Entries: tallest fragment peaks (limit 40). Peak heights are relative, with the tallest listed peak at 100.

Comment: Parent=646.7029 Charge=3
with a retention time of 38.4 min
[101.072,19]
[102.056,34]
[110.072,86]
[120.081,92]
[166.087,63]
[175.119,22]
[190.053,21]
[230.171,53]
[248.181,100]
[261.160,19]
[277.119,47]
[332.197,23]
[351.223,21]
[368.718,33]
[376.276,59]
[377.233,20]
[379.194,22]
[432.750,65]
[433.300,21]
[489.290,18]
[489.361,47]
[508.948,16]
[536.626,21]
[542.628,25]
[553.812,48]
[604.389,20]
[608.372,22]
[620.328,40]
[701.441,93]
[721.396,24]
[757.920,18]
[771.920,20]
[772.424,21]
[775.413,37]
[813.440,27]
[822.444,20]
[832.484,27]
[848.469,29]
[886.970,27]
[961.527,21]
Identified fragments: 376.276 (y1); 489.361 (y2); 604.389 (y3); 701.441 (y4); 351.223 (y4²⁺); 832.484 (y5); 961.527 (y6); 608.372 (b3); 368.718 (b4²⁺); 432.750 (b5²⁺); 489.290 (b6²⁺); 553.812 (b7²⁺); 101.072 (immonium Q); 102.056 (immonium E); 110.072 (immonium H); 230.171 (whole tag)
Peptide call: [TMT6plex]-QIHQQLEMPDLK[TMT6plex]
Confidence: 99%
Modified residues: a TMT 6/10/11-plex tag on the N-terminus and a TMT 6/10/11-plex tag on K12 | Elemental formula: C80[13C]8H146N20[15N]2O24S | Theoretical neutral mass: 1937.0810 Da | Mass error: +3.0 ppm | Matched intensity: 46% | Cleavages seen: 9 of 11 | Neutral mass: 1937.087 Da | Order not fixed by the main ion series: Q1-H3

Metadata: The sample under study is from Rattus norvegicus. The sample: material: adenohypophysis; multiplexed conditions: negative control and GnRH (gonadorelin) treated. Protein cleavage by trypsin. Spectra were acquired by HCD fragmentation; the instrument was Q Exactive HF.